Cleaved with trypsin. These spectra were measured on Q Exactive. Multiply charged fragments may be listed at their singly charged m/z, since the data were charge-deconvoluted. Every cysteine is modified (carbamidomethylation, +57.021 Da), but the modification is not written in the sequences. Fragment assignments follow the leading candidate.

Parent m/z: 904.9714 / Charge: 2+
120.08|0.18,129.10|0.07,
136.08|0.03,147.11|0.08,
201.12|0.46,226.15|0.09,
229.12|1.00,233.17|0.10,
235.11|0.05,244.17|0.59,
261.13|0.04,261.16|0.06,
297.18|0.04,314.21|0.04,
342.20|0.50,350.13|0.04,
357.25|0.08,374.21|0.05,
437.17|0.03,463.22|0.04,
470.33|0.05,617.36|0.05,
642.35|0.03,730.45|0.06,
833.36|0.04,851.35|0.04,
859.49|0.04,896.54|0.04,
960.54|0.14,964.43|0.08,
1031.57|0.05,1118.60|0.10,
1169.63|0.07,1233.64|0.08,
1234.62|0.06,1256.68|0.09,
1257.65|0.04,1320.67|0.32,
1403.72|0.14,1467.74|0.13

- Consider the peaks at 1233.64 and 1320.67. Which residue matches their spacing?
  Gap: 87.03 | Match: serine (S) | Residue mass: 87.03

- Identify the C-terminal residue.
  K (lysine).

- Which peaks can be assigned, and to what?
    147.11 y1 +K
  244.17 y2 +P
  357.25 y3 +L
  470.33 y4 +L
  617.36 y5 +M(ox)
  730.45 y6 +L
  859.49 y7 +E
  960.54 y8 +T
  1118.60 y10 +SA
  1233.64 y11 +D
  1320.67 y12 +S
  1467.74 y13 +F
  229.12 b2 +DL
  342.20 b3 +I
  129.10 y1-H2O
  226.15 y2-H2O
  1169.63 y11-CH4SO
  201.12 a2
  314.21 a3
  233.17 internal IF-CO
  235.11 internal FS
  261.13 internal LM(ox)
  261.16 internal IF
  350.13 internal FSD
  374.21 internal LM(ox)L
  437.17 internal FSDS
  463.22 internal IFSD
  120.08 immonium F

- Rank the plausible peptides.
  DLIFSDSATELM(ox)LLPK
Certainty: 99%

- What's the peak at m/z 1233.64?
  m/z: 1233.64 | Ion: y11 | Description: the last 11 residues (DSATELMLLPK), charge 1+